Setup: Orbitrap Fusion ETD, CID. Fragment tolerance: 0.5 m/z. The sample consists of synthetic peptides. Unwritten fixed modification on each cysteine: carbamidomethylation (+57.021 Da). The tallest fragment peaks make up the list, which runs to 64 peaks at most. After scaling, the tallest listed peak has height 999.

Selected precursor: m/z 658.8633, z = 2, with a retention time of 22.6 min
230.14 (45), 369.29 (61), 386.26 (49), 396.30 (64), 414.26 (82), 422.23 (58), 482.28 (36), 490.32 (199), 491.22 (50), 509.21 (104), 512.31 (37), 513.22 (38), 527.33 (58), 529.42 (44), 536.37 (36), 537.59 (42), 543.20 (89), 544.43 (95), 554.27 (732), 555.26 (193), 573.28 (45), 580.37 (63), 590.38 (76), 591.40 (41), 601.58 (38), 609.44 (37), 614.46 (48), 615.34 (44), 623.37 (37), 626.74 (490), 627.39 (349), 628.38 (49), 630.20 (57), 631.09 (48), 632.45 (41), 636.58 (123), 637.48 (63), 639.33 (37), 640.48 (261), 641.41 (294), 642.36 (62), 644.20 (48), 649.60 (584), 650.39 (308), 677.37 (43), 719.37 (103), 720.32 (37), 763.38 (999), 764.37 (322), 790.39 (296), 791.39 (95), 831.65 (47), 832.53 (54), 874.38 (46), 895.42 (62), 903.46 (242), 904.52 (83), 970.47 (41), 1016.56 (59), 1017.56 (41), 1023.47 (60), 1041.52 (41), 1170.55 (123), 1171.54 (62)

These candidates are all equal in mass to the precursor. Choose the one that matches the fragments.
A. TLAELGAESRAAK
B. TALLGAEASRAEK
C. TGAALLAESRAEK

Result: C, TGAALLAESRAEK.

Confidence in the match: very high, 99%
What each peak is: b3 = 230.14, a5 = 386.26, b5-H2O = 396.30, b5 = 414.26, b6-H2O or y9 2+ = 509.21, b6 = 527.33, y10 2+ = 544.43, y5-NH3 = 573.28, b7-H2O = 580.37, y5 = 590.38, prec-H2O 2+ = 649.60, y6 = 719.37, y6 isotope = 720.32, y7 = 790.39, y7 isotope = 791.39, y8 = 903.46, y8 isotope = 904.52, b10 = 970.47, y9 = 1016.56, y9 isotope = 1017.56, b11-H2O = 1023.47, b11 = 1041.52, b12 = 1170.55, b12 isotope = 1171.54